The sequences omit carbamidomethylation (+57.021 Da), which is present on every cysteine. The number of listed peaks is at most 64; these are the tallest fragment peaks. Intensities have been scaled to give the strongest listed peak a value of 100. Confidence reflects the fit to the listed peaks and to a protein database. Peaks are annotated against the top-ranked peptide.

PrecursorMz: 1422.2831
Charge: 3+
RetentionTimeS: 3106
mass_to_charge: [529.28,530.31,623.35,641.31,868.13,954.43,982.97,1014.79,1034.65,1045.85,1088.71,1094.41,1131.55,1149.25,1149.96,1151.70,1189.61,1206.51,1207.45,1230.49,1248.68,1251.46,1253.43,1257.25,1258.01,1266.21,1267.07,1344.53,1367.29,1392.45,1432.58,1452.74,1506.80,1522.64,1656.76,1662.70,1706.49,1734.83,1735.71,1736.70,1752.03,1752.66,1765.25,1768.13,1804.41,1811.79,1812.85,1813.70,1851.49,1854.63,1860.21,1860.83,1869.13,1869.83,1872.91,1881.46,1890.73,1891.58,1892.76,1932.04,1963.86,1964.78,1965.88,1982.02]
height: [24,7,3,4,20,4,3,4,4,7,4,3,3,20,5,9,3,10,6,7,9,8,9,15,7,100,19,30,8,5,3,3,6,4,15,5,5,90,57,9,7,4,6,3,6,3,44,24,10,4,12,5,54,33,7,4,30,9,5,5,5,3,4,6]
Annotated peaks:
m/z 529.28: y4
m/z 1452.74: y11
m/z 1734.83: y14 +PQG
m/z 868.13: y14^2
m/z 1963.86: y16 +ND
m/z 1088.71: y18^2 +PD
m/z 1506.80: y24^2
m/z 1812.85: y30^2
m/z 1881.46: y31^2 +H
m/z 1932.04: y32^2 +T
m/z 1344.53: y34^3 +PA
m/z 641.31: b6
m/z 954.43: b9 +PSE
m/z 1253.43: b12 +GLE
m/z 1151.70: b20^2
m/z 1266.21: b22^2 +ND
m/z 1869.13: b32^2
m/z 1982.02: b34^2 +PE
m/z 1248.68: y31-18^3
m/z 1367.29: y35-18^3
m/z 623.35: b6-18
m/z 1257.25: b22-18^2
m/z 1860.21: b32-17^2 or b32-18^2
m/z 530.31: y4 isotope
m/z 1735.71: y14 isotope
m/z 1964.78: y16 isotope
Proposed sequence: FSPATHPSEGLEENYCRNPDNDPQGPWCYTTDPEKR [0.90]
Chemical formula: C182H262N52O64S2; Calculated mass: 4263.8287 Da; Share of listed intensity explained: 63%; Taxon: Homo sapiens; Neutral mass: 4263.827 Da; Order taken from the database: F1-S2, P3-A4, P7-E9, G10-E12, E13-N18, P19-D20, N21-D22, P23-G25, P26-D32, P33-E34, K35-R36

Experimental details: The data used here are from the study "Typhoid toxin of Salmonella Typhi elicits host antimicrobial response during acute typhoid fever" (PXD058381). Species: Homo sapiens. The sample: material: blood plasma, immunodepleted of 14 abundant proteins. Proteins were subjected to digestion with trypsin. For these measurements the instrument was LTQ Orbitrap Elite and fragmentation was done by CID. MS2 resolution: low (0.5 m/z tolerance).